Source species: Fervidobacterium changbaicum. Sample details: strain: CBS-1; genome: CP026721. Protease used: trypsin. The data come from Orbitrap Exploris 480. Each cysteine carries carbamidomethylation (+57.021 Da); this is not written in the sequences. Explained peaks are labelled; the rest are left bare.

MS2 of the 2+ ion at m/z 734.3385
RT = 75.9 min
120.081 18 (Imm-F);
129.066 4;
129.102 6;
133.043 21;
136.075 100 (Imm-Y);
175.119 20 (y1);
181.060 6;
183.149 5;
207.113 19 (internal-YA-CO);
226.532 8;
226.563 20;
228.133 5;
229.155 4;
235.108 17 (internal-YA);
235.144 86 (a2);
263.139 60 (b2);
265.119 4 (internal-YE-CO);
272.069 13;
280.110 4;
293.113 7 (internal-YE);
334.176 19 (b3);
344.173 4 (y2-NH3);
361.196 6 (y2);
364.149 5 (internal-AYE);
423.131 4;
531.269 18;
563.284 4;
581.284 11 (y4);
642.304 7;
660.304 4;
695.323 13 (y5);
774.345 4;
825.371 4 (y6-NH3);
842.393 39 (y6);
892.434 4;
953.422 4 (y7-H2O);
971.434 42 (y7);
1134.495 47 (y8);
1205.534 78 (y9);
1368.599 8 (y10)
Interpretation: VYAYEFNGYWR
Confidence in the match: 0.99
Runners-up: -
Mods: none
Molecular formula: C72H90N16O18
Matched intensity: 81%
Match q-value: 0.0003
Observed mass: 1466.662 Da